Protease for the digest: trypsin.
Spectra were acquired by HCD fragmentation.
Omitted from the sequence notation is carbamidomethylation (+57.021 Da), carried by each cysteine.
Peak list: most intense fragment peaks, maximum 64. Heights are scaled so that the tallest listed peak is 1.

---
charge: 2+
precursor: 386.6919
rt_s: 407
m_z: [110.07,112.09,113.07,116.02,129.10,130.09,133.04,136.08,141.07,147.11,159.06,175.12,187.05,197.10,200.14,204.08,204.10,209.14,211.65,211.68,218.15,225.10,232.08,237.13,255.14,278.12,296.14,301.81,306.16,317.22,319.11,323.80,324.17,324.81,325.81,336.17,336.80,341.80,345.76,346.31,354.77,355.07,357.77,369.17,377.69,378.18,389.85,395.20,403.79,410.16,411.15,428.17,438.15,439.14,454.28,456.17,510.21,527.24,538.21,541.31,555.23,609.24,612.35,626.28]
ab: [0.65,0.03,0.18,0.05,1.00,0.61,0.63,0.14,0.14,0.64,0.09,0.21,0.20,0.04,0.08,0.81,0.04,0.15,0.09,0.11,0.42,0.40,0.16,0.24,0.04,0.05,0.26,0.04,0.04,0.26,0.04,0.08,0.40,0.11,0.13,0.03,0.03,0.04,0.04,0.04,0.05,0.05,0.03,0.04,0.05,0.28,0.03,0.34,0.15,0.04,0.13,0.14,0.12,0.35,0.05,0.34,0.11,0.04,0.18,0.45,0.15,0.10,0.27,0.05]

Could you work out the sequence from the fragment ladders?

A precursor at m/z 386.6919 with charge 2+ means a neutral mass of 771.369 Da.

y ladder, read from the C-terminal end, beginning with water plus a proton (19.018):
y1 147.11: +128.09 = K
y2 218.15: +71.04 = A
y3 317.22: +99.07 = V
y4 454.28: +137.06 = H
y5 541.31: +87.03 = S
y6 612.35: +71.04 = A
From the final y ion to the whole peptide (MH+): 160.03 = C(+57.02)

b ladder (N-terminus first), start = proton (1.007):
b2 232.08: +231.07 = a mass that would fit A + C(+57.02)
b3 319.11: +87.03 = S
b4 456.17: +137.06 = H
b5 555.23: +99.06 = V
b6 626.28: +71.05 = A
Mass difference, last b ion to MH+ minus H2O: 128.09 = K

Spectrum assigned to CASHVAK (calc. 771.370 Da).

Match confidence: near certain
Assignments: 110.07 imm(H); 129.10 y1-H2O; 130.09 y1-NH3; 133.04 a1; 147.11 y1; 197.10 internal-SH-CO; 200.14 y2-H2O; 204.08 a2; 209.14 internal-HV-CO; 218.15 y2; 225.10 internal-SH; 232.08 b2; 237.13 internal-HV; 278.12 b5²⁺; 296.14 internal-ASH; 306.16 internal-SHV-H2O; 317.22 y3; 319.11 b3; 324.17 internal-SHV; 377.69 precursor-H2O²⁺; 378.18 precursor-NH3²⁺; 395.20 internal-ASHV; 428.17 a4; 438.15 b4-H2O; 454.28 y4; 456.17 b4; 527.24 a5; 541.31 y5; 555.23 b5; 612.35 y6; 626.28 b6